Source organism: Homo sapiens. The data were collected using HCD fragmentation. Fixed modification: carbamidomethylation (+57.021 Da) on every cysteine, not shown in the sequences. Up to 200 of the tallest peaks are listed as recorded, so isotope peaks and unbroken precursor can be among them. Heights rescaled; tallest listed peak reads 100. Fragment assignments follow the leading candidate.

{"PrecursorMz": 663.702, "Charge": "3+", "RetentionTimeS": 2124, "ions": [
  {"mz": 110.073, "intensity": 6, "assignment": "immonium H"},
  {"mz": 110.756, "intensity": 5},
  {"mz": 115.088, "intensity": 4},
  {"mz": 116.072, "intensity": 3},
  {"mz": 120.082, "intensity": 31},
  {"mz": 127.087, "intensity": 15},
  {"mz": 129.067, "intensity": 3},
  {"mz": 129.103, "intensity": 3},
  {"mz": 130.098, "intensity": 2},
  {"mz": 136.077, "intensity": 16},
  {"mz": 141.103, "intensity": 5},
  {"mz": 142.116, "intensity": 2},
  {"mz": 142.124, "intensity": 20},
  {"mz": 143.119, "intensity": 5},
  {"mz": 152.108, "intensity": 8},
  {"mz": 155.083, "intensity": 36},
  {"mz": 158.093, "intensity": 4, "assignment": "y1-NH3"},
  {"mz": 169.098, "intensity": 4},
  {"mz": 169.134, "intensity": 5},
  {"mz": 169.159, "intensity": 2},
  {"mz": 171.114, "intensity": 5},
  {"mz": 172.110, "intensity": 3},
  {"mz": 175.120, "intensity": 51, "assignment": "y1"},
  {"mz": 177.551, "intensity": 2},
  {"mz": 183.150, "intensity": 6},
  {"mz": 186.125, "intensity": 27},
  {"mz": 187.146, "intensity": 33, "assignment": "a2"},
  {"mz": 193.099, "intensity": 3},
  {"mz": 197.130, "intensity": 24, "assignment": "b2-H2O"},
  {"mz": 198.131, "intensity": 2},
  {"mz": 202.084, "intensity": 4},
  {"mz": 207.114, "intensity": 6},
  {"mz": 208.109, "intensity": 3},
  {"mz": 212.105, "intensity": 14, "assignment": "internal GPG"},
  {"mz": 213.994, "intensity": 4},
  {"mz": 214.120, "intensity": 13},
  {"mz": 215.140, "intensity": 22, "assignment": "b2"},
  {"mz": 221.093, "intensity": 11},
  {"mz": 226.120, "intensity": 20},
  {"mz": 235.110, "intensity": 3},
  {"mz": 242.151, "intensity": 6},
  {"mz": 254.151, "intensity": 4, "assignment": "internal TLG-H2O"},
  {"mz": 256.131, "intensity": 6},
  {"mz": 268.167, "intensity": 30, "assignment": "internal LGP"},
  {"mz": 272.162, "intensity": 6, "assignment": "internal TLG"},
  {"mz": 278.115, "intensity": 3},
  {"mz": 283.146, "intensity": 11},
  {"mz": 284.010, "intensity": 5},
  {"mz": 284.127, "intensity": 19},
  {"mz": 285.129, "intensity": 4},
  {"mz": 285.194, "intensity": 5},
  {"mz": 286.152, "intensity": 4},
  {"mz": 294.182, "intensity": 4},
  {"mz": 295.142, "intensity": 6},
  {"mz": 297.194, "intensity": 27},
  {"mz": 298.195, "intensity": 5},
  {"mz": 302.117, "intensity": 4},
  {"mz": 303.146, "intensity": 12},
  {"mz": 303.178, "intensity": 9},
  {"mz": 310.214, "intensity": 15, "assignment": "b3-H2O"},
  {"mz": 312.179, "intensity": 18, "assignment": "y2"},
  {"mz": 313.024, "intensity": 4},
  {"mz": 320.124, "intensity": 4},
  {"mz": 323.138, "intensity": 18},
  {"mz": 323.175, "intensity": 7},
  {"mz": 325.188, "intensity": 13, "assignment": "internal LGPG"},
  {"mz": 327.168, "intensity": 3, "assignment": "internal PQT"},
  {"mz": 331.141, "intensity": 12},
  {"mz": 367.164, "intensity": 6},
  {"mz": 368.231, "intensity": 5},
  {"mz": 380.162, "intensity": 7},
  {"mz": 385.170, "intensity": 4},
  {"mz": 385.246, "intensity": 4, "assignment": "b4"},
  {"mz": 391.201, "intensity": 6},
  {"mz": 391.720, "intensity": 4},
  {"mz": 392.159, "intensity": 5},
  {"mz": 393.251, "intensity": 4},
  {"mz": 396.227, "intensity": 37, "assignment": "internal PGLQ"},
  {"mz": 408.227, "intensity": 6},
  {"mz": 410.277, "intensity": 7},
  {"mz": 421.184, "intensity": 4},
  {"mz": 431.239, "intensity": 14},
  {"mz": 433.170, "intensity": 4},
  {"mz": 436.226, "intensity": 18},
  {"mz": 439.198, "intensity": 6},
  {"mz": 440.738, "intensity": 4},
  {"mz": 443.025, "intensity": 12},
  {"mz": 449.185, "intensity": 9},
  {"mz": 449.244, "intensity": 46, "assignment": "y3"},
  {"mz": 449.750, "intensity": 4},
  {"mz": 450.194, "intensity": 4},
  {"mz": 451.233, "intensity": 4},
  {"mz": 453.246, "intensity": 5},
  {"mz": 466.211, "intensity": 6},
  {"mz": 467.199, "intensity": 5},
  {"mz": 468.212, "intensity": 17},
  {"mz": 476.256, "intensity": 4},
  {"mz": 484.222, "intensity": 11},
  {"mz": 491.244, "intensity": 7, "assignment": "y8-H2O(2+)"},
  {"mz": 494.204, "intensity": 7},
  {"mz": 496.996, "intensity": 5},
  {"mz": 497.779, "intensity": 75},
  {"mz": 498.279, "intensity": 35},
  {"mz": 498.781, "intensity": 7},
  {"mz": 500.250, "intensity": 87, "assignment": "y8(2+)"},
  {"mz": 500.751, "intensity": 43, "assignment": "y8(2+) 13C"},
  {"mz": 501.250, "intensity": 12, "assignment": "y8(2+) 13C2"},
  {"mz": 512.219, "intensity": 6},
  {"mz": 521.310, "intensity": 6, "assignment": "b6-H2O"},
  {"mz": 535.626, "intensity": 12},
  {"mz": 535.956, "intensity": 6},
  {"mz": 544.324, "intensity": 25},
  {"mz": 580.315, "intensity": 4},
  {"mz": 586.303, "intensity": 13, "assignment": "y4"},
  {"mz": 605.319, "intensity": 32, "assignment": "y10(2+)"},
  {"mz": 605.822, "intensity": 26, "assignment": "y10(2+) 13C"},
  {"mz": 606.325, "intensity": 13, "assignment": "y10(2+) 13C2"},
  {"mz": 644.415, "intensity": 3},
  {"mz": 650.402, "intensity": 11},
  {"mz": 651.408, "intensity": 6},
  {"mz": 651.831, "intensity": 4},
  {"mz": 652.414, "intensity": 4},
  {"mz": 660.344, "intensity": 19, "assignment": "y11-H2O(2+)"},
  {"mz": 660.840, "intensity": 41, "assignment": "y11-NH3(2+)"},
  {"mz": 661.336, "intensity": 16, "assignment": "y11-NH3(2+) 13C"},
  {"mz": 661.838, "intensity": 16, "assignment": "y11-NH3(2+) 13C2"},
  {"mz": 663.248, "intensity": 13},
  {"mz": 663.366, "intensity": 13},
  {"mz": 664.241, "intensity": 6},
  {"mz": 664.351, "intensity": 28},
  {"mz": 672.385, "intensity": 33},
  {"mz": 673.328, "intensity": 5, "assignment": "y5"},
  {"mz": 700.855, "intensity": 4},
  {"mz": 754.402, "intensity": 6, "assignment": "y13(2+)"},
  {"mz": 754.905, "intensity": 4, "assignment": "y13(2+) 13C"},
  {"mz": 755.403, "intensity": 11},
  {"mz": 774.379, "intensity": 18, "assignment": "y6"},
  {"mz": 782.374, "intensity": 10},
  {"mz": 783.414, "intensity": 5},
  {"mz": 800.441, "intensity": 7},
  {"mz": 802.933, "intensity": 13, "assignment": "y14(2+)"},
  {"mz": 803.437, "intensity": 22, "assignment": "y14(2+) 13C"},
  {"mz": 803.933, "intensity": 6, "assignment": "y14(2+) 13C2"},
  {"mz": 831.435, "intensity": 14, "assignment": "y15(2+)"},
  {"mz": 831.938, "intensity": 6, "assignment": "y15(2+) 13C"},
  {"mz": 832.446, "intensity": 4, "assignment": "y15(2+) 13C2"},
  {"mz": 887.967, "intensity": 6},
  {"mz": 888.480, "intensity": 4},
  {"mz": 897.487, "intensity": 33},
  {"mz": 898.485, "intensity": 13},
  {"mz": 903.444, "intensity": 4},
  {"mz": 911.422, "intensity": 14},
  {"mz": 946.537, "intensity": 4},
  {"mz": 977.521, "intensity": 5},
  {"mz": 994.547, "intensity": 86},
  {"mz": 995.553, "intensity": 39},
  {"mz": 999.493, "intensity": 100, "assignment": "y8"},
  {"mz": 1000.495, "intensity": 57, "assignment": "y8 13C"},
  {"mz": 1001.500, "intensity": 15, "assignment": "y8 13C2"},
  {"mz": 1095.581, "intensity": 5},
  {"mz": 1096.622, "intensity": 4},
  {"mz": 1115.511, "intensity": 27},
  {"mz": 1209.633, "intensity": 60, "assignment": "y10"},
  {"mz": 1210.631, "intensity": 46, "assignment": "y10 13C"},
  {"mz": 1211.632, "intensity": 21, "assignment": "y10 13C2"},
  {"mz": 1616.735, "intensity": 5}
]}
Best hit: LTLGPGLQPLPQTSHHHR - 0.99
Modifications: none
Intensity explained: 46%
Bond coverage: 12 of 17
Protein: Insulin-like 3 (INSL3, P51460)
Taxon: Homo sapiens
Measured neutral mass: 1988.084 Da
Residues the ladder does not order: L1-T2, G6-Q8, P9-L10, P11-Q12